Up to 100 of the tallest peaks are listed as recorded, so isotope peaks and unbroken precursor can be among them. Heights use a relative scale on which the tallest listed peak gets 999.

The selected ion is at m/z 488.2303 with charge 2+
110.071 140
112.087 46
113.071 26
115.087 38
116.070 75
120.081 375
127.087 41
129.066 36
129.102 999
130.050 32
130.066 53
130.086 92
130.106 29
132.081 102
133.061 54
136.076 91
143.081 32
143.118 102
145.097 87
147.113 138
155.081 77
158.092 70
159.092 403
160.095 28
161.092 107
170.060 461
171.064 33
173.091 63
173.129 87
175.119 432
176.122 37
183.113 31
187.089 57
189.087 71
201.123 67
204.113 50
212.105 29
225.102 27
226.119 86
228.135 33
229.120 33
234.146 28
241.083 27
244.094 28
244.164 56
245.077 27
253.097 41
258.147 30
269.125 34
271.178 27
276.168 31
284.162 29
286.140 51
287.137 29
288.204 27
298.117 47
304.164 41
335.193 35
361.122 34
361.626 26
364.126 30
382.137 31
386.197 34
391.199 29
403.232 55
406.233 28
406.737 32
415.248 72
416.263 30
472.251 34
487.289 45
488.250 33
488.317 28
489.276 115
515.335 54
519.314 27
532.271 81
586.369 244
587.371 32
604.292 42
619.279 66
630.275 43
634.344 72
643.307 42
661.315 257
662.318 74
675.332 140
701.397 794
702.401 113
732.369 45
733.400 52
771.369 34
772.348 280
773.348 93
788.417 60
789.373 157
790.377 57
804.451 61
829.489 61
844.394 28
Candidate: WQEEVER - 99%
Modifications: none; Formula: C42H62N12O15; Explained intensity: 25%; Bond coverage: 6 of 6; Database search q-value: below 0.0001; Precursor neutral mass: 974.446 Da
Identified fragments: 175.12 -> y(1) | 304.16 -> y(2) | 403.23 -> y(3) | 532.27 -> y(4) | 661.32 -> y(5) | 789.37 -> y(6) | 158.09 -> y(1)-NH3 | 287.14 -> y(2)-NH3 | 643.31 -> y(5)-H2O | 771.37 -> y(6)-H2O | 772.35 -> y(6)-NH3 | 298.12 -> b(2)-NH3 | 112.09 -> imm. R-NH3 | 159.09 -> imm. W | 160.10 -> imm. W isotope | 176.12 -> y(1) isotope | 662.32 -> y(5) isotope | 773.35 -> y(6)-NH3 isotope | 790.38 -> y(6) isotope
Probably mixed in: ATAVDIATSK [z=2] - 147.11 -> y(1) | 173.09 -> b(2) | 234.15 -> y(2) | 335.19 -> y(3) | 519.31 -> y(5) | 634.34 -> y(6) | 804.45 -> y(8)

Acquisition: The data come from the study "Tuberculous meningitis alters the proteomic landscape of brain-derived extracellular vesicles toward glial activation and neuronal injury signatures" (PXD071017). The sample analysed here came from Oryctolagus cuniculus. Experimental condition: material: brain-derived extracellular vesicles. Digestion protease: trypsin. Acquired on Orbitrap Exploris 240.